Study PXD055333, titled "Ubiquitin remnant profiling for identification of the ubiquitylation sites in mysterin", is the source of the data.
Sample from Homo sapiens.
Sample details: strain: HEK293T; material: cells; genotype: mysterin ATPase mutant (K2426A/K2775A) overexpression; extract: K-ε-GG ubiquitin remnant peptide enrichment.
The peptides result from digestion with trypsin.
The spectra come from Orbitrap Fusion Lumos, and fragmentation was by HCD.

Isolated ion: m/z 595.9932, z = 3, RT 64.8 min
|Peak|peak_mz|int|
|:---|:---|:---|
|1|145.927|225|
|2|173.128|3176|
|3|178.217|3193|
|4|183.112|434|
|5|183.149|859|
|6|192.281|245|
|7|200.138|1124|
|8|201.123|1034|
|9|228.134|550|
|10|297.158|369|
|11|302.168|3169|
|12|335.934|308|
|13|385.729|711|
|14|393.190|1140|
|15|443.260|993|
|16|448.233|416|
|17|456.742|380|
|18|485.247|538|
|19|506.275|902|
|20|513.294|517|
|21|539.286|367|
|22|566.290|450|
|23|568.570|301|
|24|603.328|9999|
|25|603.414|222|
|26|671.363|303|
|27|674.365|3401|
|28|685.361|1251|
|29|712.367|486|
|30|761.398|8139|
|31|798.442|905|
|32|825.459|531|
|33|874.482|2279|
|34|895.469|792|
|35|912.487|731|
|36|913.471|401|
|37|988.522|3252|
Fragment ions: y3+ +MSR = 393.190; y4+ +I = 506.275; y5+ +P = 603.328; y5++ = 302.168; y6+ +A = 674.365; y7+ +S = 761.398; y8+ +L = 874.482; y9+ +N = 988.522; b2+ +SL = 201.123; b3+ +K(gg) = 443.260; b5+ +QN = 685.361; b6+ +I = 798.442; b7+ +N = 912.487; b8++ +L = 513.294; b2-H2O+ = 183.112; b7-NH3+ = 895.469; b7-NH3++ = 448.233; a2+ = 173.128; int. NI-CO = 200.138; int. NI = 228.134; int. K(gg)QN = 485.247
Candidate: SLK(gg)QNINLSAPIMSR (confidence 99%)
Mods: a diglycine remnant of ubiquitin on K3 | Elemental formula: C75H132N24O24S | Calculated monoisotopic mass: 1784.9567 Da | Precursor mass error: +0.6 ppm | Share of listed intensity explained: 83% | Bonds covered: 10 of 14 | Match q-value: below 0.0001 | Source protein: DNA replication licensing factor MCM6 (MCM6, Q14566) | Location: 515-529 | Observed mass: 1784.958 Da